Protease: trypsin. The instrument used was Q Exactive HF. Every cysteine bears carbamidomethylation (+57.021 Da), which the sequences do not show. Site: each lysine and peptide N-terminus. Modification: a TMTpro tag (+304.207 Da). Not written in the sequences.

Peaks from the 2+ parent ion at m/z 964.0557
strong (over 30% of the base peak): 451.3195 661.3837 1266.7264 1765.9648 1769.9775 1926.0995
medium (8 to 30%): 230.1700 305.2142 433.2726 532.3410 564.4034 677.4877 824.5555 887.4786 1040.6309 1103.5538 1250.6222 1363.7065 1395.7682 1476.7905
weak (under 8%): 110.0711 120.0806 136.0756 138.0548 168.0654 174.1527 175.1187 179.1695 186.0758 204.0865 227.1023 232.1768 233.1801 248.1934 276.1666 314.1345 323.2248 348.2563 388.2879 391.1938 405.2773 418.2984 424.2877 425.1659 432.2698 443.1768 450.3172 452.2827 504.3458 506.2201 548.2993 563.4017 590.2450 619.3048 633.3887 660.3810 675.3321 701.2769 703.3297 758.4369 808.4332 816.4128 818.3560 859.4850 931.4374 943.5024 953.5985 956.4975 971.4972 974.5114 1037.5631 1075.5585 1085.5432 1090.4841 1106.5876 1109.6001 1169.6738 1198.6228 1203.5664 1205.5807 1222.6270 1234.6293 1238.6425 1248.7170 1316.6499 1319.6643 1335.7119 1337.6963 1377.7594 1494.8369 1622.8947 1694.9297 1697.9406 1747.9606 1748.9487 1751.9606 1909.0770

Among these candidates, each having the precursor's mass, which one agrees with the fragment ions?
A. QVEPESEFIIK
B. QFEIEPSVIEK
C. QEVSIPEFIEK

Select A (QVEPESEFIIK). b and y ions matched: 20 for A, 4 for B and 6 for C.

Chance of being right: 99%
Ion assignments: 120.0806 [immonium F], 227.1023 [int(EP)], 305.2142 [cleaved tag], 314.1345 [int(PES)], 405.2773 [a1], 433.2726 [b1], 443.1768 [int(EPES)], 451.3195 [y1], 504.3458 [a2], 532.3410 [b2], 564.4034 [y2], 590.2450 [int(PESEF)], 633.3887 [a3], 661.3837 [b3], 677.4877 [y3], 703.3297 [int(PESEFI)], 758.4369 [b4], 824.5555 [y4], 859.4850 [a5], 887.4786 [b5], 953.5985 [y5], 956.4975 [b6-H2O], 974.5114 [b6], 1040.6309 [y6], 1075.5585 [a7], 1085.5432 [b7-H2O], 1103.5538 [b7], 1169.6738 [y7], 1222.6270 [a8], 1248.7170 [y8-H2O], 1250.6222 [b8], 1266.7264 [y8], 1335.7119 [a9], 1363.7065 [b9], 1377.7594 [y9-H2O], 1395.7682 [y9], 1476.7905 [b10], 1494.8369 [y10]